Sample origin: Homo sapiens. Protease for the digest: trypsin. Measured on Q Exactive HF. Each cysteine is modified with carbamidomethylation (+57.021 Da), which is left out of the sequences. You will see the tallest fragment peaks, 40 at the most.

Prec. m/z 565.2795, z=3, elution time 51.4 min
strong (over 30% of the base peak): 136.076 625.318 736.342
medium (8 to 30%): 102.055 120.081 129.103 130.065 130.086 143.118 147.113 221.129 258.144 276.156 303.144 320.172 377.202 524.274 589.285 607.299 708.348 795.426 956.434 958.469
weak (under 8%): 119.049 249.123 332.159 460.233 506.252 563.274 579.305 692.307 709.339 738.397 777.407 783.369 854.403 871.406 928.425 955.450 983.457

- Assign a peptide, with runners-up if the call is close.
  YRWTEYGLTFTEK
Estimated probability: 99%

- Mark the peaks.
  imm. E at 102.055 | imm. F at 120.081 | y1-18 at 129.103 | y1-17 at 130.086 | imm. Y at 136.076 | y1 at 147.113 | int. TF-28 at 221.129 | int. TF at 249.123 | y2-18 at 258.144 | y2 at 276.156 | b2-17 at 303.144 | b2 at 320.172 | y3 at 377.202 | b3 at 506.252 | y4 at 524.274 | a4 at 579.305 | b4-18 at 589.285 | b4 at 607.299 | y5 at 625.318 | a5 at 708.348 | b5 at 736.342 | y6 at 738.397 | y7-18 at 777.407 | y7 at 795.426 | b7 at 956.434

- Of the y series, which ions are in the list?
  y1, y2, y3, y4, y5, y6 and y7.

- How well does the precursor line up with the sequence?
  By calculation the m/z is 565.2789, which means an error of +1.1 ppm.